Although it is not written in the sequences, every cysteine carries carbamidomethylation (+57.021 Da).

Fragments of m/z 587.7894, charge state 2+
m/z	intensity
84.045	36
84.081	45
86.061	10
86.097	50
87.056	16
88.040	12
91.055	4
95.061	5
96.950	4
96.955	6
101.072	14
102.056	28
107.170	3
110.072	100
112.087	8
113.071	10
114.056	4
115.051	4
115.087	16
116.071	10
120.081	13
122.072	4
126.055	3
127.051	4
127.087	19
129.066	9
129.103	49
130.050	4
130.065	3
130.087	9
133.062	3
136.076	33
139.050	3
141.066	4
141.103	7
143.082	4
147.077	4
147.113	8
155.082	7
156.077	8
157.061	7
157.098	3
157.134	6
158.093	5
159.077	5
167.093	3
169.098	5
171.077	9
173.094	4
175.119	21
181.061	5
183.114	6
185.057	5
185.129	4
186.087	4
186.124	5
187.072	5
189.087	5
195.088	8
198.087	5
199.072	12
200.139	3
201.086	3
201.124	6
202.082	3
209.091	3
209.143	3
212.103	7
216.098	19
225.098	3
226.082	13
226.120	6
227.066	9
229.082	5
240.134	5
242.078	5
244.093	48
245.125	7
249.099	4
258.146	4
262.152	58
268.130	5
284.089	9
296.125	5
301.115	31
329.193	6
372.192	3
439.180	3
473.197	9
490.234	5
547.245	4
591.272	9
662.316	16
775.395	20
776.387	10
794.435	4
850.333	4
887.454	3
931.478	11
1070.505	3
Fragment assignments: y1 at 175.119 | y2 at 262.152 | y5 at 591.272 | y6 at 662.316 | y7 at 775.395 | y9 at 931.478 | b2 at 244.093 | b3 at 301.115 | y1-NH3 at 158.093 | y2-NH3 at 245.125 | y4-NH3 at 473.197 | b2-H2O at 226.082 | b2-NH3 at 227.066 | b3-NH3 at 284.089 | a1 at 87.056 | a2 at 216.098 | E-H2O immonium at 84.045 | L/I immonium at 86.097 | D immonium at 88.040 | E immonium at 102.056 | R-NH3 immonium at 112.087
First choice: NEGVLATP(+15.99)DSR (leaning)
Precursor neutral mass: 1173.564 Da

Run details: The proteins underwent trypsin digestion. Frag. method: HCD.